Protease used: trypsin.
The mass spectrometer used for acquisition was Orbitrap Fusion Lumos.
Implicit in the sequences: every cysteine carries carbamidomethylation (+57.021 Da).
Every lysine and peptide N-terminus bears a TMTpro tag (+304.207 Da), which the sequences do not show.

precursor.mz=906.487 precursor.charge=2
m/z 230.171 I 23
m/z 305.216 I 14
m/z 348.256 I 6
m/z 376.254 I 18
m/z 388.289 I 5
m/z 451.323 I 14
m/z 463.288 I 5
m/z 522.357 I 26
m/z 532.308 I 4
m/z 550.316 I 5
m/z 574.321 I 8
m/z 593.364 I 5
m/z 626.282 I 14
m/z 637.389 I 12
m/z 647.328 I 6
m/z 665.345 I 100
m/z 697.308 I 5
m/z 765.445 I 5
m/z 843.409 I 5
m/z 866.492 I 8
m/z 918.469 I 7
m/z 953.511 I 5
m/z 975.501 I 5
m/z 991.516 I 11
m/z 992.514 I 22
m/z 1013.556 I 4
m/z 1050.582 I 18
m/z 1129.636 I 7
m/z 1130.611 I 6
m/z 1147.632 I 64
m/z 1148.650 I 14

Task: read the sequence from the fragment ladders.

Neutral precursor mass: 1810.959 Da, from m/z 906.487 at charge 2+.

Stepping through the y ions from the C-terminus, beginning from water plus a proton (19.018):
y1 451.323: +432.305 = K(+304.21)
y2 522.357: +71.034 = A
y3 637.389: +115.032 = D
y4 765.445: +128.056 = Q
y5 866.492: +101.047 = T
y6 953.511: +87.019 = S
y7 1050.582: +97.071 = P
y8 1147.632: +97.050 = P
MH+ exceeds the last y ion by 664.33, corresponding to a gap, not read here

For the b series, read from the N-terminus and start from a proton (1.007):
b1 376.254: +375.247 = A with the terminal +304.21
b2 463.288: +87.034 = S
b3 550.316: +87.028 = S
b4 665.345: +115.029 = D

The peptide comes out as ASSDPPSTQDAK, calculated mass 1810.956 Da.

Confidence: high, 99%
Fragment ions: 305.216 cleaved tag, 348.256 a1, 376.254 b1, 451.323 y1, 463.288 b2, 522.357 y2, 532.308 b3-H2O, 550.316 b3, 574.321 y8++, 626.282 internal PPSTQD, 637.389 y3, 647.328 b4-H2O, 665.345 b4, 765.445 y4, 866.492 y5, 953.511 y6, 1050.582 y7, 1129.636 y8-H2O, 1130.611 y8-NH3, 1147.632 y8